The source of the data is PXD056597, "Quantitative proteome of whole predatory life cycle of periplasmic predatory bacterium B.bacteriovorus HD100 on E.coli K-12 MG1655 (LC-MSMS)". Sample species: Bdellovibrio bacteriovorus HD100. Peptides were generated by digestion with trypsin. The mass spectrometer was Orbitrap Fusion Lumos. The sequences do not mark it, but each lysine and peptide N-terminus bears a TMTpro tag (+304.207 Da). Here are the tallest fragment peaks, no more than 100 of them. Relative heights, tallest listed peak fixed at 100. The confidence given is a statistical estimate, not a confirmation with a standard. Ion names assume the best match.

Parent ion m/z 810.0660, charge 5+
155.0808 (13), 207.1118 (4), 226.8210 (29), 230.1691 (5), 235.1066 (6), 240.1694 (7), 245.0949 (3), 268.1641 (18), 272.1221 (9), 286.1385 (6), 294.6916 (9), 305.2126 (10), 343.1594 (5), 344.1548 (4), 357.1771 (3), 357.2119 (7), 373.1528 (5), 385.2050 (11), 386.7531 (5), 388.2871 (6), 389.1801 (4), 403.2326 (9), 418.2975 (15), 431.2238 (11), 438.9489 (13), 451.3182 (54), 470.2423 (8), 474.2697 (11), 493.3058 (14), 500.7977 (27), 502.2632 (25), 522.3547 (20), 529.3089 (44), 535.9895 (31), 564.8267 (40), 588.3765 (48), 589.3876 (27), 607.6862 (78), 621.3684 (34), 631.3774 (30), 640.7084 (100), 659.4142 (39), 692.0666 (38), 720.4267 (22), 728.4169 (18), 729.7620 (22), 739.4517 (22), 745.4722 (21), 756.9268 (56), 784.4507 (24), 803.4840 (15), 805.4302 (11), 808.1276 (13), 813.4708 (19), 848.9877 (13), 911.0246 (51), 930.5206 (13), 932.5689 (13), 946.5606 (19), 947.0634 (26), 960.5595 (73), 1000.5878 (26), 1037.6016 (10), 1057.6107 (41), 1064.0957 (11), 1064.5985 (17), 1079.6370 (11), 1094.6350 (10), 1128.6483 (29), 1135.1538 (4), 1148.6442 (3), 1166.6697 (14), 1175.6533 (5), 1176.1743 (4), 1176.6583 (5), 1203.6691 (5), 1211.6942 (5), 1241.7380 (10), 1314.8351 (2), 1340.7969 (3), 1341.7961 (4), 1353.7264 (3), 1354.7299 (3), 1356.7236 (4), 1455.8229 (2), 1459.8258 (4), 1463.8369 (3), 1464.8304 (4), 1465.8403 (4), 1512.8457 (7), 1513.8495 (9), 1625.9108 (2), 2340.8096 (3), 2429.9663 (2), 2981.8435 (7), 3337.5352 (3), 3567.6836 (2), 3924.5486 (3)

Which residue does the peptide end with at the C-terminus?
K = lysine.

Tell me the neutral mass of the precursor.
(m/z − 1.00728) × 5 = 4045.294 Da.

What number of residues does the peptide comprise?
It has 29 residues.

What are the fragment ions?
155.0808 -> internal PG | 207.1118 -> internal YA-CO | 235.1066 -> internal YA | 268.1641 -> internal PGI | 272.1221 -> internal GDV | 286.1385 -> internal IGD | 294.6916 -> y2++ | 305.2126 -> cleaved tag | 344.1548 -> internal QTN | 357.1771 -> internal AIGD | 385.2050 -> internal IGDV | 386.7531 -> y4++ | 418.2975 -> b1 | 431.2238 -> internal PGIY | 438.9489 -> b6+++ | 451.3182 -> y1 | 493.3058 -> b7+++ | 500.7977 -> y6++ | 502.2632 -> internal PGIYA | 529.3089 -> y7++ | 535.9895 -> b8+++ | 564.8267 -> y8++ | 588.3765 -> y2 | 589.3876 -> b5++ | 607.6862 -> b10+++ | 621.3684 -> y9++ | 640.7084 -> b11+++ | 659.4142 -> y3 | 692.0666 -> b13+++ | 728.4169 -> y11++ | 729.7620 -> b14+++ | 739.4517 -> b7++ | 745.4722 -> b4 | 756.9268 -> y12++ | 803.4840 -> b8++ | 813.4708 -> y13++ | 848.9877 -> y14++ | 911.0246 -> b10++ | 930.5206 -> y15++ | 960.5595 -> b11++ | 1000.5878 -> y6 | 1037.6016 -> b13++ | 1057.6107 -> y7 | 1064.0957 -> y18++ | 1064.5985 -> y18++ isotope | 1128.6483 -> y8 | 1166.6697 -> b15-H2O++ | 1241.7380 -> y9 | 1314.8351 -> b6 | 1340.7969 -> y10 | 1341.7961 -> y10 isotope | 1455.8229 -> y11 | 1459.8258 -> b21++ | 1512.8457 -> y12 | 1513.8495 -> y12 isotope

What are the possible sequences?
1. IIVDKHYQTNVPGIYAIGDVIAGPMLAHK - firm

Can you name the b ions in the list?
b1, b4, b5, b6, b7, b8, b10, b11, b13, b14 and b21.